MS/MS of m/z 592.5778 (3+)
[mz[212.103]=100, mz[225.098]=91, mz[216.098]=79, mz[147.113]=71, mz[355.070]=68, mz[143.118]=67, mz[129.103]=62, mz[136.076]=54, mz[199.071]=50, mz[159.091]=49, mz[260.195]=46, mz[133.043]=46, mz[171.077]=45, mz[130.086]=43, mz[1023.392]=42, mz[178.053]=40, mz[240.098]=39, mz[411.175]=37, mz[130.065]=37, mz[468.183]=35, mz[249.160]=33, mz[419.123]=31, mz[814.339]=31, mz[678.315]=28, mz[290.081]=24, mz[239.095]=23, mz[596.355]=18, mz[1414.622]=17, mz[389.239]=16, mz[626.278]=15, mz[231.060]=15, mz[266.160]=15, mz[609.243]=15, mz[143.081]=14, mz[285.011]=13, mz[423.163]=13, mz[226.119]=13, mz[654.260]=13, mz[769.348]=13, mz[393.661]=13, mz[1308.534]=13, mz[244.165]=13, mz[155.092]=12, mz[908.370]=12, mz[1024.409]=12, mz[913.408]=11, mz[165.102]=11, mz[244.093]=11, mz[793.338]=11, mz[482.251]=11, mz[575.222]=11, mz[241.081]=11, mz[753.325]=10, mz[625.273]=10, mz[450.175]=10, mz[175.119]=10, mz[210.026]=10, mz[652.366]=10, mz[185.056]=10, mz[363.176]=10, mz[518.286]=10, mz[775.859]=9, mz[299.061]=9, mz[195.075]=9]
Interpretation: [Carbamidomethyl]-GESHWVDDDC[Carbamidomethyl]EEIK
Confidence: likely
Precursor neutral mass: 1774.712 Da
Fragment matches: 129.103 -> y1-H2O+, 130.086 -> y1-NH3+, 133.043 -> imm. C(cam), 147.113 -> y1+, 159.091 -> imm. W, 216.098 -> a2+, 244.093 -> b2+, 260.195 -> y2+, 389.239 -> y3+, 411.175 -> internal SHW, 419.123 -> internal C[Carbamidomethyl]EE, 450.175 -> b4-H2O+, 468.183 -> b4+, 518.286 -> y4+, 654.260 -> b5+, 678.315 -> y5+, 753.325 -> b6+, 793.338 -> y6+, 908.370 -> y7+, 1023.392 -> y8+, 1308.534 -> y10+

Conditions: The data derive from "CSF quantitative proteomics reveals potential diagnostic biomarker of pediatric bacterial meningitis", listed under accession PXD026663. Taxon: Homo sapiens. The sample: material: cerebrospinal fluid. Digestion of the proteins employed trypsin. The experiment used Q Exactive as its mass spectrometer. Note that fragments of known charge are reported as if singly charged.